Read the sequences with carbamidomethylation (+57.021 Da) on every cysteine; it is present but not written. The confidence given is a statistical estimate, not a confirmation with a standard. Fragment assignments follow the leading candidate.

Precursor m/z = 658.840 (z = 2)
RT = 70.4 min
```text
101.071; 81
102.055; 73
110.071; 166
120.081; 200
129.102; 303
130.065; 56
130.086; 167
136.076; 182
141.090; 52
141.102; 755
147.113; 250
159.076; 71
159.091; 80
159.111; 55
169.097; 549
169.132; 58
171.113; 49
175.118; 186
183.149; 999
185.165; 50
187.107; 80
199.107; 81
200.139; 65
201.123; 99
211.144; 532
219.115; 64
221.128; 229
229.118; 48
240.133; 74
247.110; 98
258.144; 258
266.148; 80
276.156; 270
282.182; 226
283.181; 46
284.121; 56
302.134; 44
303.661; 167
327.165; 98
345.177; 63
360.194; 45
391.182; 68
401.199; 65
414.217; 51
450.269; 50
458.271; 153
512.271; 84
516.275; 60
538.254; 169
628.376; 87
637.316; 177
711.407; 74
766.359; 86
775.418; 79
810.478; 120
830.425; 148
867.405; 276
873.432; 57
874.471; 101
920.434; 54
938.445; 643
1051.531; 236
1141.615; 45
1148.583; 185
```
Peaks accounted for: 147.113 [y1], 276.156 [y2], 391.182 [y3], 538.254 [y4], 637.316 [y5], 766.359 [y6], 867.405 [y7], 938.445 [y8], 1051.531 [y9], 1148.583 [y10], 169.097 [b2], 266.148 [b3], 450.269 [b5], 129.102 [y1-H2O], 130.086 [y1-NH3], 258.144 [y2-H2O], 920.434 [y8-H2O], 141.102 [a2], 183.149 [PL-CO internal], 201.123 [EV-CO internal], 211.144 [PL internal], 229.118 [EV internal], 282.182 [APL internal], 302.134 [ATE internal], 401.199 [ATEV internal], 512.271 [PLATE internal], 102.055 [imm(E)], 120.081 [imm(F)]
Rank 1: PAPLATEVFDEK (very high, 99%)
Backbone bonds with an ion: 10 of 11
Stretches of unproven order: P1-A2

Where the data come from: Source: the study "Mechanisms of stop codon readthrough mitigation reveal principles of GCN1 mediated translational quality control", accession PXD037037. The study covers Caenorhabditis elegans and Homo sapiens. Proteins were proteolysed with trypsin. These are HCD spectra acquired on Q Exactive HF.